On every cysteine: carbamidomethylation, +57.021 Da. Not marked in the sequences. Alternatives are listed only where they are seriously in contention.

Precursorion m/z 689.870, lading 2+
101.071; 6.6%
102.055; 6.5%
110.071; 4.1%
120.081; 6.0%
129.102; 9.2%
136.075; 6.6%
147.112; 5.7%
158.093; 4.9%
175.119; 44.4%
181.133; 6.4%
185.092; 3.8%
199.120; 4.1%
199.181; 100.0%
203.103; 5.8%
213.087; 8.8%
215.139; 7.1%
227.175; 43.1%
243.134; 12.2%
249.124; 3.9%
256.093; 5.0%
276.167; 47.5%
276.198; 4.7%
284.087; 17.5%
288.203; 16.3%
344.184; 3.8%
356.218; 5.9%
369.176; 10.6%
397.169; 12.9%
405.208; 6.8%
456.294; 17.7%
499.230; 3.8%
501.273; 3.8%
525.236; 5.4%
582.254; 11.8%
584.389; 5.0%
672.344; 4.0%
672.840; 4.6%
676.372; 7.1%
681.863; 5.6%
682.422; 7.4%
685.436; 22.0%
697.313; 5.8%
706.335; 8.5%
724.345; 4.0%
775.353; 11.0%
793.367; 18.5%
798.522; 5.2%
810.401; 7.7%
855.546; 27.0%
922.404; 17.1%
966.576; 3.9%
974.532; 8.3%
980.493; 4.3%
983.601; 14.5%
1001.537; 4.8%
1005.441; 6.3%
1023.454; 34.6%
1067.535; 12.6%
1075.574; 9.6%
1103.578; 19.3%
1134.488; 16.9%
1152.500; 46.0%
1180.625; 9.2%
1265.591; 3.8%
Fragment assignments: 175.119 is y1 +R, 276.167 is y2 +T, 405.208 is y3 +E, 697.313 is y5 +YE, 810.401 is y6 +I, 980.493 is y8 +GL, 1067.535 is y9 +S, 1180.625 is y10 +I, 199.120 is b1 +(ac)-R, 682.422 is b6, 974.532 is b8 +YE, 1103.578 is b9 +E, 158.093 is y1-NH3, 793.367 is y6-NH3, 1075.574 is a9, 102.055 is imm. E, 136.075 is imm. Y
Best candidate: (ac)-RISGLIYEETR
Estimated confidence: 0.90
Modifications: acetylation on the N-terminus; Monoisotopic mass: 1377.7252 Da; Share of listed intensity explained: 27%; From protein: Histone H4 (H4C1, P62805); Protein positions: 46-56; Taxon: Homo sapiens; Observed mass: 1377.725 Da

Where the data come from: The analysed material came from Homo sapiens. Sample conditions: material: wound fluid; clinical group: fingertip amputation wound; treatment: silicone finger cap. Proteins were digested with trypsin. Mass spectrometer used: Q Exactive HF.